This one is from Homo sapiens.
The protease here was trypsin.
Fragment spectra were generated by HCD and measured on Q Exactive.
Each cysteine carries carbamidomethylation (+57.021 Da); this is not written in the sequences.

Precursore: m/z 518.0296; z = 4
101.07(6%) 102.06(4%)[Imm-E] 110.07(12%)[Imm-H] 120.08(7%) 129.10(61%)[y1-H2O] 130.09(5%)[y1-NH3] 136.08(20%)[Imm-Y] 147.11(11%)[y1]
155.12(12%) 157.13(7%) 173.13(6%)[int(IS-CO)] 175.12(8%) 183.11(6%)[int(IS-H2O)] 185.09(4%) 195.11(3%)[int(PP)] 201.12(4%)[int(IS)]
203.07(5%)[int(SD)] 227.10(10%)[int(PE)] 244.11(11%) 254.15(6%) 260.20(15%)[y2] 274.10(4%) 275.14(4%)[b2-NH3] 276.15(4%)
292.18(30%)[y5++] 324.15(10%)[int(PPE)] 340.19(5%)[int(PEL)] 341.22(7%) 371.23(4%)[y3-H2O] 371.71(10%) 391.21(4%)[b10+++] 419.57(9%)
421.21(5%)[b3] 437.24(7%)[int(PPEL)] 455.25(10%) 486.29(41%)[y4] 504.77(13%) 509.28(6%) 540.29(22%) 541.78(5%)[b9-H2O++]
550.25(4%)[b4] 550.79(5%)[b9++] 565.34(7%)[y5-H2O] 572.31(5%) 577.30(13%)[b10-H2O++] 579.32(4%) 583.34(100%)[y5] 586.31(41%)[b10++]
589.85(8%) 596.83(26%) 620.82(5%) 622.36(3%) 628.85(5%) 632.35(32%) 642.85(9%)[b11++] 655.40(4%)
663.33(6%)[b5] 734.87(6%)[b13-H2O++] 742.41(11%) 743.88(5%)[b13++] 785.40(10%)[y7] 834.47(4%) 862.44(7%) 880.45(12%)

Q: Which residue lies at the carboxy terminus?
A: Lysine (K).

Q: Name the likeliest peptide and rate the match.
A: YKEEIKHATAISDPPELK, near certain

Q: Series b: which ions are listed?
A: b3, b4, b5, b9, b10, b11 and b13.

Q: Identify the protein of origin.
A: Nebulette (NEBL, O76041), residues 626 to 643.